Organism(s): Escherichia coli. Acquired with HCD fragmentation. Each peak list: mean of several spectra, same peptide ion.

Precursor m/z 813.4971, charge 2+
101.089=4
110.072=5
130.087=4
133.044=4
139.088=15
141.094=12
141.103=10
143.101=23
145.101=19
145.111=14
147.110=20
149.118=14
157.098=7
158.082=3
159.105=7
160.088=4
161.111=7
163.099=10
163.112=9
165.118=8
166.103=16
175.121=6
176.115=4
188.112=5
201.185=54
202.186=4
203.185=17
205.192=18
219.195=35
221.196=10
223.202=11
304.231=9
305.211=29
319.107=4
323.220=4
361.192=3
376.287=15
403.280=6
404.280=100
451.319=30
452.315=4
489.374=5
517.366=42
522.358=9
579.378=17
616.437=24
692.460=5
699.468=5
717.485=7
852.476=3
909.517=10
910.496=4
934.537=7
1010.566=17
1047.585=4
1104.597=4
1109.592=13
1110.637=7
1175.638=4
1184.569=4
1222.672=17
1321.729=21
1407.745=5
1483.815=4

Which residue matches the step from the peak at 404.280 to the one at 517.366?
The gap amounts to 113.086; the matching residue is leucine or isoleucine (L/I) at residue mass 113.084.

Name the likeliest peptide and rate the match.
[+304.2054]-VIVTGC[+57.0215]LGAK[+304.2054] [very high, 99%]

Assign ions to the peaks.
451.32: y1; 522.36: y2; 579.38: y3; 692.46: y4; 852.48: y5; 909.52: y6; 1010.57: y7; 404.28: b1; 517.37: b2; 616.44: b3; 717.49: b4; 934.54: b6; 699.47: b4-H2O; 376.29: a1; 489.37: a2; 319.11: TGC[+57.0215] internal; 133.04: imm C(cam); 305.21: tag ion; 452.32: y1 M+1